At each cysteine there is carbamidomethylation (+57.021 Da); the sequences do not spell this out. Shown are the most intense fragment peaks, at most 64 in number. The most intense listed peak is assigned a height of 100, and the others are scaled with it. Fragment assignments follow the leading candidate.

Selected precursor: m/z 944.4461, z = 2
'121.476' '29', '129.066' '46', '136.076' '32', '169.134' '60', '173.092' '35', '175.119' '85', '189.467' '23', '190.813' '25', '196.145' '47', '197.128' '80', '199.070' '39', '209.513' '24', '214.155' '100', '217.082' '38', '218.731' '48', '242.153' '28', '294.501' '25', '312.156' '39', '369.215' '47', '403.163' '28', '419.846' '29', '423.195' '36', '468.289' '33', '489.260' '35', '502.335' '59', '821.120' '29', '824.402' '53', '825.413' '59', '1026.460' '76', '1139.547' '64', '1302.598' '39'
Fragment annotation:
* 136.076 = imm(Y)
* 175.119 = y1
* 214.155 = a2
* 242.153 = b2
* 312.156 = b3-NH3
* 489.260 = y3
* 824.402 = y6
* 1026.460 = y8
* 1139.547 = y9
* 1302.598 = y10
Likeliest peptide: QISEQYLSDYTAQWR (prob. 0.99)
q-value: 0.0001
Taxon: Proteus mirabilis
Order not shown by the fragments: Q1-I2, S3-Q5, S8-D9, Y10-A12, Q13-W14

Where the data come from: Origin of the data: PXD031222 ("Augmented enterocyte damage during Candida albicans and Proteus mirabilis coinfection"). Species in the dataset: Candida albicans and Proteus mirabilis HI4320. Digestion enzyme: trypsin. For these measurements the instrument was Q Exactive HF.